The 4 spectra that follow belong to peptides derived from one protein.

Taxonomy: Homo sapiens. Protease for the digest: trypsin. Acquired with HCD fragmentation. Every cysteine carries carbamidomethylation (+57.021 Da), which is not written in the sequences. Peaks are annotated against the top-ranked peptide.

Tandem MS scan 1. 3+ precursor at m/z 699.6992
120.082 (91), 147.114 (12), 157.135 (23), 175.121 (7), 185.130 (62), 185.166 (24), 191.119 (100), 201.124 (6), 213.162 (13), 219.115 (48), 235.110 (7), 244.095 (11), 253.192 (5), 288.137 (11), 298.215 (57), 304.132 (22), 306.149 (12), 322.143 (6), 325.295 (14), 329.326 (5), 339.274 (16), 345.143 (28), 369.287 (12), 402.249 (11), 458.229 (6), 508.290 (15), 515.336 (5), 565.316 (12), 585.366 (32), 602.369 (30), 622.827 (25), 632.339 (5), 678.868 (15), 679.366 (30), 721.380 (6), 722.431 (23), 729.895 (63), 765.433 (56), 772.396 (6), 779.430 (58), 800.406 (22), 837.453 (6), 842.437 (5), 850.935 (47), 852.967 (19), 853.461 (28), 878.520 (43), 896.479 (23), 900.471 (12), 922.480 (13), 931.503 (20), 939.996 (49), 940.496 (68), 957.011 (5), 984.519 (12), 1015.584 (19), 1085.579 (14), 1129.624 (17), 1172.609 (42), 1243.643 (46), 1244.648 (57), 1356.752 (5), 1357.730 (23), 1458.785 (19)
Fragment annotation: 175.12 = y1 +R | 402.25 = y4 +GGL | 515.34 = y5 +L | 602.37 = y6 +S | 765.43 = y7 +Y | 878.52 = y8 +L | 1015.58 = y9 +H | 508.29 = y9^2 | 1129.62 = y10 +N | 565.32 = y10^2 | 1244.65 = y11 +D | 622.83 = y11^2 | 1357.73 = y12 +L | 679.37 = y12^2 | 1458.79 = y13 +T | 729.90 = y13^2 | 779.43 = y14^2 +V | 852.97 = y15^2 +F | 896.48 = y16^2 +S | 940.00 = y17^2 +S | 219.12 = b2 +AF | 306.15 = b3 +S | 853.46 = b8 | 721.38 = y13-NH3^2 | 288.14 = b3-H2O | 191.12 = a2 | 201.12 = internal VT | 235.11 = internal FS | 304.13 = internal FSS-H2O | 322.14 = internal FSS | 120.08 = immonium F | 940.50 = y17^2 M+1
ID: AFSSFVTLDNHLYSLGGLR (probable)

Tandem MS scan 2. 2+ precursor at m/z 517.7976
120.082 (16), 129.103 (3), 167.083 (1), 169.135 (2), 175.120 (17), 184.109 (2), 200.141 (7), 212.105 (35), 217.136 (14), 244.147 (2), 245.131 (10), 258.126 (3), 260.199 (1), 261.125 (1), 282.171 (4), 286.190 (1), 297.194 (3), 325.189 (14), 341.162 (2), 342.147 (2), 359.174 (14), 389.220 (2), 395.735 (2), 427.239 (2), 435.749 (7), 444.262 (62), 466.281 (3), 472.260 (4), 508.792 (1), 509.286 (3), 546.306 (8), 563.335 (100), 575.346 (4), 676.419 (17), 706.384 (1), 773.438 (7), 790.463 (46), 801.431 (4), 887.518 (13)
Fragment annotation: 175.12 = y1 +R | 466.28 = y3 +YK | 563.34 = y4 +P | 282.17 = y4^2 | 676.42 = y5 +I | 790.46 = y6 +N | 395.74 = y6^2 | 887.52 = y7 +P | 444.26 = y7^2 | 245.13 = b2 +FP | 359.17 = b3 +N | 472.26 = b4 +I | 286.19 = y2-NH3 | 546.31 = y4-NH3 | 773.44 = y6-NH3 | 435.75 = y7-NH3^2 | 341.16 = b3-H2O | 342.15 = b3-NH3 | 217.14 = a2 | 508.79 = p-H2O^2 | 509.29 = p-NH3^2 | 184.11 = internal PN-CO | 212.11 = internal PN | 261.13 = internal PY | 325.19 = internal PNI | 389.22 = internal PYK | 120.08 = immonium F
ID: FPNIPYKR (secure)

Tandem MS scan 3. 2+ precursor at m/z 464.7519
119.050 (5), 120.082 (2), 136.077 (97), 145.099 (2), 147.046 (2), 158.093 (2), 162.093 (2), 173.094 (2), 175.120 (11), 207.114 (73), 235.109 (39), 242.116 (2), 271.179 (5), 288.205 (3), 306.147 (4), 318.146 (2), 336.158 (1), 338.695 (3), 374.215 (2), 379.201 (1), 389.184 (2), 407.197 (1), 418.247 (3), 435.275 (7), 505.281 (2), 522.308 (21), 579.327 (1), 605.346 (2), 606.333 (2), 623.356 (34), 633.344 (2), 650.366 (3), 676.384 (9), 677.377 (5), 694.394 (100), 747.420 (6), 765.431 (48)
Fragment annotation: 175.12 = y1 +R | 288.21 = y2 +L | 435.28 = y3 +F | 522.31 = y4 +S | 623.36 = y5 +T | 694.39 = y6 +A | 765.43 = y7 +A | 235.11 = b2 +YA | 306.15 = b3 +A | 407.20 = b4 +T | 158.09 = y1-NH3 | 271.18 = y2-NH3 | 418.25 = y3-NH3 | 505.28 = y4-NH3 | 605.35 = y5-H2O | 606.33 = y5-NH3 | 676.38 = y6-H2O | 338.70 = y6-H2O^2 | 747.42 = y7-H2O | 374.22 = y7-H2O^2 | 389.18 = b4-H2O | 207.11 = a2 | 379.20 = a4 | 145.10 = internal AT-CO | 173.09 = internal AT | 318.15 = internal TSF-H2O | 336.16 = internal TSF | 120.08 = immonium F | 136.08 = immonium Y
ID: YAATSFLR (secure)

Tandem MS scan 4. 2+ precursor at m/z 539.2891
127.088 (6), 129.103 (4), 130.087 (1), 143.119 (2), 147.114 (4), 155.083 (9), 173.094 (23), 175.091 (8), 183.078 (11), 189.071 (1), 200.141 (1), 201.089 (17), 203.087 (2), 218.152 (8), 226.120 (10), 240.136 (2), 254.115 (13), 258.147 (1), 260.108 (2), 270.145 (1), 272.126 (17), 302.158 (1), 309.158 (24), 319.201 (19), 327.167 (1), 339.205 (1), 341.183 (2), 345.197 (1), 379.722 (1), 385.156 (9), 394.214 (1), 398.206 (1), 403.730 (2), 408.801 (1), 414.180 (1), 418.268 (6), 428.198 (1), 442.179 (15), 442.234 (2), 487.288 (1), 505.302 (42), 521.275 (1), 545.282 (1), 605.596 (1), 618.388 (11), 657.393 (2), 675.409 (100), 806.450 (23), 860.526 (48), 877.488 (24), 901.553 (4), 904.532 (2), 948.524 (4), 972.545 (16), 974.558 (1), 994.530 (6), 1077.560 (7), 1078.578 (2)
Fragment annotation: 147.11 = y1 +K | 218.15 = y2 +A | 319.20 = y3 +T | 418.27 = y4 +V | 505.30 = y5 +S | 618.39 = y6 +I | 675.41 = y7 +G | 806.45 = y8 +M | 403.73 = y8^2 | 877.49 = y9 +A | 948.52 = y10 +A | 201.09 = b2 +EA | 272.13 = b3 +A | 129.10 = y1-H2O | 130.09 = y1-NH3 | 200.14 = y2-H2O | 487.29 = y5-H2O | 657.39 = y7-H2O | 183.08 = b2-H2O | 254.12 = b3-H2O | 385.16 = b4-H2O | 442.18 = b5-H2O | 173.09 = a2 | 175.09 = internal AM-CO | 189.07 = internal MG | 203.09 = internal AM | 240.14 = internal GIS-H2O | 258.15 = internal GIS | 260.11 = internal AMG | 302.16 = internal MGI
ID: EAAMGISVTAK (secure)

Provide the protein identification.
Kelch domain-containing protein 8A (KLHDC8A, Q8IYD2).

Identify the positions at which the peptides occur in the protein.
EAAMGISVTAK (115-125), YAATSFLR (166-173), FPNIPYKR (205-212), AFSSFVTLDNHLYSLGGLR (213-231).

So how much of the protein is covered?
Sequence coverage: 46/350 residues, 13%.